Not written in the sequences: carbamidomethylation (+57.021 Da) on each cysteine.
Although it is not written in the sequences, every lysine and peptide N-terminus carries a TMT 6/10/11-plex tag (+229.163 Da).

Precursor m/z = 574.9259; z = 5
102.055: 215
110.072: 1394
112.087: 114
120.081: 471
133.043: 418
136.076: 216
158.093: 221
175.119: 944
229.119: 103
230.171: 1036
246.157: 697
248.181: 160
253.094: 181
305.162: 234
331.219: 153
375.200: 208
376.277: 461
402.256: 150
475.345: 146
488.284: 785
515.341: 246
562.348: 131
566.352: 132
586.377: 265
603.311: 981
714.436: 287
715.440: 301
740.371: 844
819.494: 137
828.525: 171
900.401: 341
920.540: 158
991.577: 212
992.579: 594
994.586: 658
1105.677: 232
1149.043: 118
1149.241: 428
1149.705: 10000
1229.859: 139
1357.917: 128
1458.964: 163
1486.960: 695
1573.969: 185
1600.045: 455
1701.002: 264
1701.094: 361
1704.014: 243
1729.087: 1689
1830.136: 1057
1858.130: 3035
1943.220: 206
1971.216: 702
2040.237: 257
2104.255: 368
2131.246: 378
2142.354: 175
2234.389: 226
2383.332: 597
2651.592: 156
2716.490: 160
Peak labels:
mz,ion
175.12,y1
246.16,y2
375.20,y3
488.28,y4
603.31,y5
740.37,y6
900.40,y7
515.34,b3
1229.86,b5
1357.92,b6
1486.96,b7
1600.05,b8
1729.09,b9
1858.13,b10
1971.22,b11
2131.25,b12
2383.33,b14
158.09,y1-NH3
1458.96,a7
1701.09,a9
1830.14,a10
1943.22,a11
229.12,DL internal
253.09,HD internal
102.06,imm E
110.07,imm H
112.09,imm R-NH3
133.04,imm C(cam)
230.17,tag ion
Assignment: LTAKKQELEEICHDLEAR 0.98
Elemental formula: C116[13C]12H215N30[15N]3O38S | Monoisotopic mass: 2869.5940 Da | Mass error: -0.3 ppm | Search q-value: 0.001 | Protein match: Myosin-9 (MYH9, P35579) | Location: 906-923 | Species: Homo sapiens | Precursor neutral mass: 2869.593 Da | Order not fixed by the main ion series: L1-A3

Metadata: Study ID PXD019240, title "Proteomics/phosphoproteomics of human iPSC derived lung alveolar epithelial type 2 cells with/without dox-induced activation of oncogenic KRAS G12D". Sample species: Homo sapiens. Sample details: strain: iPSC line with NKX2-1 GFP and SFTPC tdTomato reporters; material: iPSC-derived alveolar epithelial type 2 cells; genotype: doxycycline-inducible KRAS G12D in AAVS1; extract: whole proteome; tmt mix: doxycycline vs vehicle. The proteins had been digested by trypsin. The measurements were made on Q Exactive HF-X. Fragment peaks have been charge-reduced to 1+ wherever their charge could be determined.